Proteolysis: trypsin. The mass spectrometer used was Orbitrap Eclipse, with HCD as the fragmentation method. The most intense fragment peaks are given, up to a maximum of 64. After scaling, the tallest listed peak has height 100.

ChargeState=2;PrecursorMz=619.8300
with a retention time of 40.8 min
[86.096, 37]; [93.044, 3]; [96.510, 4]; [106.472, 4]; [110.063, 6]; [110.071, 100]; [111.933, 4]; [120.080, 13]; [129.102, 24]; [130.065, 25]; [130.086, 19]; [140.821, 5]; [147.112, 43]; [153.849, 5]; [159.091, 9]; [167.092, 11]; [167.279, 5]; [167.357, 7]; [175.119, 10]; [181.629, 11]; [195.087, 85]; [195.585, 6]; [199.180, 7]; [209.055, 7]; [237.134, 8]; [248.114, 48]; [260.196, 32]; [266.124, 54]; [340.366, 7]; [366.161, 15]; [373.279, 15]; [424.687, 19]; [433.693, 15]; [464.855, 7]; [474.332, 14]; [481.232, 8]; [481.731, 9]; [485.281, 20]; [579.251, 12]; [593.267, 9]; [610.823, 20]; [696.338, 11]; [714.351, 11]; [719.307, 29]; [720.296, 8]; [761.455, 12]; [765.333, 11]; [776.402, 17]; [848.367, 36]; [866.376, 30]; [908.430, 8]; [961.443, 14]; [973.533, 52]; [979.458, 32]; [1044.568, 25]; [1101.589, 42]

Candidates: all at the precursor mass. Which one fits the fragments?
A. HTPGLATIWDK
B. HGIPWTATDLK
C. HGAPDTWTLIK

C. b and y ion matches: 2 for A, 6 for B and 15 for C.

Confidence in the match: near certain, 99%
Peak assignments: y1 +K (147.11); y2 +I (260.20); y3 +L (373.28); y4 +T (474.33); y6 +TW (761.46); y8 +PD (973.53); y9 +A (1044.57); y10 +G (1101.59); b2 +HG (195.09); b3 +A (266.12); b6 +PDT (579.25); b7 +W (765.33); b8 +T (866.38); b8(2+) (433.69); b9 +L (979.46); y1-H2O (129.10); y1-NH3 (130.09); b3-H2O (248.11); b8-H2O (848.37); b8-H2O(2+) (424.69); b9-H2O (961.44); b9-H2O(2+) (481.23); a2 (167.09); precursor-H2O(2+) (610.82); imm L/I (86.10); imm H (110.07); imm W (159.09); b9-H2O(2+) M+1 (481.73)